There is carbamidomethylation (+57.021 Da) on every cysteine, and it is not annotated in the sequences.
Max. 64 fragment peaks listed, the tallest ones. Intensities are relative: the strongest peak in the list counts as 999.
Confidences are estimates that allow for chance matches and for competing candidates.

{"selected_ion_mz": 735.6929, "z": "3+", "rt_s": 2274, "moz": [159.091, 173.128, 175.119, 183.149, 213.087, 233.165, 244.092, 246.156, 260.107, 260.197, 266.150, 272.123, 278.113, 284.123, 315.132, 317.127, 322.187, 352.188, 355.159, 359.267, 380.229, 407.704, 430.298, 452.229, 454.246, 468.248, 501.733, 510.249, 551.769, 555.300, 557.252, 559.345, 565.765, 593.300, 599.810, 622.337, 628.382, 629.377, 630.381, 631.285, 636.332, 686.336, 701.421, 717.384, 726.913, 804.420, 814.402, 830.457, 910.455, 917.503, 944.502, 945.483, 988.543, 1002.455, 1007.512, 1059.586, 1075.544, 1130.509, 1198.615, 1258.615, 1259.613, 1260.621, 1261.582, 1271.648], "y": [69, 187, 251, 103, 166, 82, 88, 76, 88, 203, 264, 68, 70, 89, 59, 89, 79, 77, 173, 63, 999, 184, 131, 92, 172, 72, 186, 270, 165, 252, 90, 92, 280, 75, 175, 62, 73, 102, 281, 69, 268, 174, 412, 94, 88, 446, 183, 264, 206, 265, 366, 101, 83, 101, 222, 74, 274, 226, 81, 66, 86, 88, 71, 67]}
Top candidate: KAFAHMQMGQMNEAAEAVLK
P(correct): 99%
Modified residues: none | Formula: C94H153N27O28S3 | Calculated monoisotopic mass: 2204.0541 Da | Error: +1.3 ppm | Bonds covered: 14 of 19 | Measured neutral mass: 2204.057 Da
Fragment matches: {"y2": 260.197, "int EAA": 272.123, "int NEA": 315.132, "int QMG": 317.127, "y3": 359.267, "b7^2+": 407.704, "y4": 430.298, "b9^2+": 501.733, "b5": 555.300, "b10-NH3^2+": 557.252, "y5": 559.345, "b10^2+": 565.765, "y11-H2O^2+": 593.300, "y6": 630.381, "b11^2+": 631.285, "b6": 686.336, "y7": 701.421, "b7": 814.402, "y8": 830.457, "y9": 944.502, "b9": 1002.455, "y10": 1075.544, "b10": 1130.509, "y12": 1260.621, "b11": 1261.582}

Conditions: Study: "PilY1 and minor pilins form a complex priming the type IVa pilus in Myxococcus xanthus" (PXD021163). Sample origin: Myxococcus xanthus DK 1622. Sample details: strain: DK1622 derivative. Digest: trypsin. MS used: Q Exactive.